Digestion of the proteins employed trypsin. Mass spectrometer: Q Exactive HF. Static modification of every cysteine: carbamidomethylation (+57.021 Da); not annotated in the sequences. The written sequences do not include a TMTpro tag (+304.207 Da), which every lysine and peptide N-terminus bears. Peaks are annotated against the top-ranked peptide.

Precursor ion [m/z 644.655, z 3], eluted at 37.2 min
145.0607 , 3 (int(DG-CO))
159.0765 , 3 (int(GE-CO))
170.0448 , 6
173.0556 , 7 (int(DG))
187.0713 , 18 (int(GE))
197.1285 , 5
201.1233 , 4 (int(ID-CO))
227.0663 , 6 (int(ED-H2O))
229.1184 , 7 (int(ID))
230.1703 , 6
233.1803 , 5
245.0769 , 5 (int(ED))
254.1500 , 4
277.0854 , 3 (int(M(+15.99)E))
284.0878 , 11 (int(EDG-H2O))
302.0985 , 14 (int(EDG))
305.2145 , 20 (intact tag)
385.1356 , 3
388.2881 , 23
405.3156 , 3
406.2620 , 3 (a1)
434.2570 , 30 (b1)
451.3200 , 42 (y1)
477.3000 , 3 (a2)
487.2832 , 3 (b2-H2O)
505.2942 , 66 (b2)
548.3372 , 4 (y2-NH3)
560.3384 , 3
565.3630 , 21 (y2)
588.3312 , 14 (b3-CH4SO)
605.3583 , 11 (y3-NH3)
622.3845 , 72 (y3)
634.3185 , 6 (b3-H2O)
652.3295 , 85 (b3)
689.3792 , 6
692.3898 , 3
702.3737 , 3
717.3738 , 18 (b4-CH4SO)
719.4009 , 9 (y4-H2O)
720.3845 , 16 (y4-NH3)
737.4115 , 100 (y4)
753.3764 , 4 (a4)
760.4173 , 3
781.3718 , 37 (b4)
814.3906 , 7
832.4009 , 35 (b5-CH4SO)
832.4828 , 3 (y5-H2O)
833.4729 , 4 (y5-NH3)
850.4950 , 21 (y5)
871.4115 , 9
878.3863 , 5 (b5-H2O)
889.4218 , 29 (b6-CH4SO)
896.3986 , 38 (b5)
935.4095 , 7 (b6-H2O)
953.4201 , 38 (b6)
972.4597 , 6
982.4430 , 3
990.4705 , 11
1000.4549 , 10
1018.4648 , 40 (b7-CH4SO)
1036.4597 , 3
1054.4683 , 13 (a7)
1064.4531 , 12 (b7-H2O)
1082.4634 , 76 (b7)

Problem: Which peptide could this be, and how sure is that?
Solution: {"EAM(+15.99)EDGEIDGNK": 0.99}

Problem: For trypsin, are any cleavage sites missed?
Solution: No missed cleavages.

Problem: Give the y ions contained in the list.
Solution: y1, y2, y3, y4 and y5.

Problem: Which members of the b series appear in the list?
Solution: b1, b2, b3, b4, b5, b6 and b7.

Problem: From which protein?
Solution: Nucleolin (Ncl, P13383), residues 631 to 642; the same sequence is also encoded elsewhere (other genes: 2).